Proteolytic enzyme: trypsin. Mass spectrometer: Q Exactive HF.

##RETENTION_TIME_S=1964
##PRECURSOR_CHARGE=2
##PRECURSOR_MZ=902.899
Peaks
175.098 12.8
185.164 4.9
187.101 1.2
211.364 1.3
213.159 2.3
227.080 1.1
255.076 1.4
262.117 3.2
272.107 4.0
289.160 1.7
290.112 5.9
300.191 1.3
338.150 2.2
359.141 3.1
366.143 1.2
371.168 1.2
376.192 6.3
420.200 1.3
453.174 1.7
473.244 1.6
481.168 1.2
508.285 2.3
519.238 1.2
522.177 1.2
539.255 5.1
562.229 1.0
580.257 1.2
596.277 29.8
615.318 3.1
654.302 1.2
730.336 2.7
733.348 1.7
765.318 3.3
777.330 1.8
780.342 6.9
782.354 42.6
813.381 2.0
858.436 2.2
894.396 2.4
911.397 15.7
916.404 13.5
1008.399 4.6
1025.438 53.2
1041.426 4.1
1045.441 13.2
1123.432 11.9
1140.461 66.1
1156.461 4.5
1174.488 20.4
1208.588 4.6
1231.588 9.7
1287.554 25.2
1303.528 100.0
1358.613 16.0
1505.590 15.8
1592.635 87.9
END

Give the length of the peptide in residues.
The peptide is 14 residues long.

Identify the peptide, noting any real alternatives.
LVSW[Oxidation]YDNEWGYSNR
Probability: 90%

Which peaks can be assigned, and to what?
185.164 (a2+), 213.159 (b2+), 262.117 (int SW[Oxidation]-CO), 289.160 (y2+), 290.112 (int SW[Oxidation]), 300.191 (b3+), 338.150 (int W[Oxidation]Y-CO), 366.143 (int W[Oxidation]Y), 376.192 (y3+), 453.174 (int SW[Oxidation]Y), 481.168 (int W[Oxidation]YD), 522.177 (int YDNE), 539.255 (y4+), 562.229 (y9-NH3++), 596.277 (y5+), 782.354 (y6+), 894.396 (b7+), 911.397 (y7+), 1025.438 (y8+), 1123.432 (y9-NH3+), 1140.461 (y9+), 1303.528 (y10+), 1505.590 (y11+), 1592.635 (y12+)

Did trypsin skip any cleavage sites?
None.

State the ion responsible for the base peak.
m/z 1303.528 is identified as y10+, representing the last 10 residues (YDNEWGYSNR), charge 1+.